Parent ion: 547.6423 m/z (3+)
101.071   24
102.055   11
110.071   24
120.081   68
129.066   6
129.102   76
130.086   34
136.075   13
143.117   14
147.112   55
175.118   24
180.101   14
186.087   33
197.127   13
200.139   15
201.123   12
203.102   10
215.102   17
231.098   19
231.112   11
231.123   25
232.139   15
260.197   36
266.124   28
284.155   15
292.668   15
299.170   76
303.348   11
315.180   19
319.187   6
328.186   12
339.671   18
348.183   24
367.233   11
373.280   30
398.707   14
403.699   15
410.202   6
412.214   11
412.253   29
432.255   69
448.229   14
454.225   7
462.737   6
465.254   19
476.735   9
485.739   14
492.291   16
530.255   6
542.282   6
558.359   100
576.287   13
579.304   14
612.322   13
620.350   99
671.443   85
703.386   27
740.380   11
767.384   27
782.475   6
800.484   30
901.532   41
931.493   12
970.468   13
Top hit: AKHQFQTEIGQLLK
Confidence in the match: very strong
PTMs: none | Molecular formula: C74H121N21O21 | Precursor error: +0.3 ppm | Intensity explained: 60% | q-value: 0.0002 | Measured neutral mass: 1639.905 Da | Order taken from the database: A1-K2, H3-Q4, G10-Q11
Identified fragments:
- y1, 147.112
- y2, 260.197
- y3, 373.280
- y5, 558.359
- y6, 671.443
- y7, 800.484
- y8, 901.532
- b2, 200.139
- b4, 465.254
- b5, 612.322
- b6, 740.380
- b8, 970.468
- b8^2, 485.739
- b9^2, 542.282
- y1-H2O, 129.102
- y1-NH3, 130.086
- y7-H2O, 782.475
- b3-H2O, 319.187
- b4-NH3, 448.229
- b7-H2O^2, 412.214
- b8-H2O^2, 476.735
- internal GQ, 186.087
- internal TE-CO, 203.102
- internal TE, 231.098
- internal HQ, 266.124
- internal IGQ, 299.170
- internal IGQL, 412.253
- immonium Q, 101.071
- immonium E, 102.055
- immonium H, 110.071
- immonium F, 120.081

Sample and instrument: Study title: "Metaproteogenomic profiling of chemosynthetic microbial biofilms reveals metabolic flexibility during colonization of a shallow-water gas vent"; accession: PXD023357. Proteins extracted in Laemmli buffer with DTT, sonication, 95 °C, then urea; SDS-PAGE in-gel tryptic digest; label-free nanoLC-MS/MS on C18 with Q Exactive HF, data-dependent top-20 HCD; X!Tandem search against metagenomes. The sample: organism: microbial mat metagenome (Epsilon- and Gammaproteobacteria); material: filamentous microbial biofilm; setting: shallow-water marine gas vent, about 3 m depth; extract: total protein, Laemmli buffer and urea, in-gel trypsin digest; method: label-free nanoLC-MS/MS, C18, Q Exactive HF, data-dependent acquisition. The proteins had been digested by trypsin.